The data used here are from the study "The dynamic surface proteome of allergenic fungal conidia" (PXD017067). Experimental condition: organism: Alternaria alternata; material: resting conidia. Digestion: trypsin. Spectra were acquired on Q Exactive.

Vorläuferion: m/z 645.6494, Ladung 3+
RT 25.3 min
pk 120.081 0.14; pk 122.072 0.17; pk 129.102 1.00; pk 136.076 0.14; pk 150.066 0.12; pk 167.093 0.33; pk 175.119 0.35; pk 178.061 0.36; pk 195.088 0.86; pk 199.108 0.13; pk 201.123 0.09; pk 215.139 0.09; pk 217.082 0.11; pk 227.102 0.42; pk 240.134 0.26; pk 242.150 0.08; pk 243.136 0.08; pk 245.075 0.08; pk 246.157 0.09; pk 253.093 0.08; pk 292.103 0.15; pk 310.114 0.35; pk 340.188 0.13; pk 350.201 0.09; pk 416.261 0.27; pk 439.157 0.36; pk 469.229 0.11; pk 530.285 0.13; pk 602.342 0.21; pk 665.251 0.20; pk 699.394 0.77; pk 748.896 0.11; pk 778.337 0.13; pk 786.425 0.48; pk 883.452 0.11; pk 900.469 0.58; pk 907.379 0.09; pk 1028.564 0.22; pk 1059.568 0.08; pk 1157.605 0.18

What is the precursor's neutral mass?
By the relation M = (m/z − 1.00728) × 3, M is 1933.926 Da.

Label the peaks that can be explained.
[(167.093, "a(2)"), (175.119, "y(1)"), (195.088, "b(2)"), (199.108, "int(EP-CO)"), (215.139, "int(EI-CO)"), (217.082, "int(DE-CO)"), (227.102, "int(EP)"), (242.150, "int(GLA)"), (243.136, "int(EI)"), (245.075, "int(DE)"), (246.157, "y(2)"), (253.093, "int(HD)"), (292.103, "b(3)-H2O"), (310.114, "b(3)"), (340.188, "int(PEI)"), (350.201, "y(6)^2"), (416.261, "y(4)"), (439.157, "b(4)"), (469.229, "int(EPEI)"), (602.342, "y(5)"), (665.251, "b(6)"), (699.394, "y(6)"), (748.896, "y(13)^2"), (778.337, "b(7)"), (786.425, "y(7)"), (900.469, "y(8)"), (907.379, "b(8)"), (1028.564, "y(9)"), (1157.605, "y(10)")]

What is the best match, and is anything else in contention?
GHDEPEIEKNSPWGLAR
Match probability: 99%

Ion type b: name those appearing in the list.
b2, b3, b4, b6, b7 and b8.

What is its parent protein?
Alkaline protease 2 (AA0117_g6256, A0A4Q4NH95, Alternaria alternata), residues 138 to 154 (shared; other genes: 2).